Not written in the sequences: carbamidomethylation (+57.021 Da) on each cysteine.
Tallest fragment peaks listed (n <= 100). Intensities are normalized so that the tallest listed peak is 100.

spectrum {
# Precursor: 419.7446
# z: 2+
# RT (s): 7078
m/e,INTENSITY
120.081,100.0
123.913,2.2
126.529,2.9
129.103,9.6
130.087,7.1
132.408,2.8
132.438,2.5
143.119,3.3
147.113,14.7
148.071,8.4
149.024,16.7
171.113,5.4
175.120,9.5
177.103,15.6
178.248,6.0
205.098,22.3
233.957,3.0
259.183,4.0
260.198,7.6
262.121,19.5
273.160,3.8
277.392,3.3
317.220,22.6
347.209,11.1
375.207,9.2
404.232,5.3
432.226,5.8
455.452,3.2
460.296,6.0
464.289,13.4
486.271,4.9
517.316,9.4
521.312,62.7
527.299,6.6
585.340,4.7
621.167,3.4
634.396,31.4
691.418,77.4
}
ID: FGIGFGLK
Est. probability: 99%
PTMs: none
Monoisotopic mass: 837.4749 Da
Intensity explained: 79%
Explained peaks: F immonium at 120.081, y1-H2O at 129.103, y1-NH3 at 130.087, int GI-CO at 143.119, y1 at 147.113, int GI at 171.113, a2 at 177.103, b2 at 205.098, y2 at 260.198, int GFG at 262.121, y3 at 317.220, a4 at 347.209, b4 at 375.207, y4 at 464.289, y5 at 521.312, y6 at 634.396, y7 at 691.418

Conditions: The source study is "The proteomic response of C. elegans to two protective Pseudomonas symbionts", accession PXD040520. Taxon: Caenorhabditis elegans. Sample details: material: whole body; genotype: wild type; treatment: Pseudomonas lurida MYb11; time: 12 h post L4 (young adult); medium: peptone-free medium plates. The peptides come from proteins digested with trypsin. The instrument was Orbitrap Fusion Lumos, and the fragmentation method was HCD.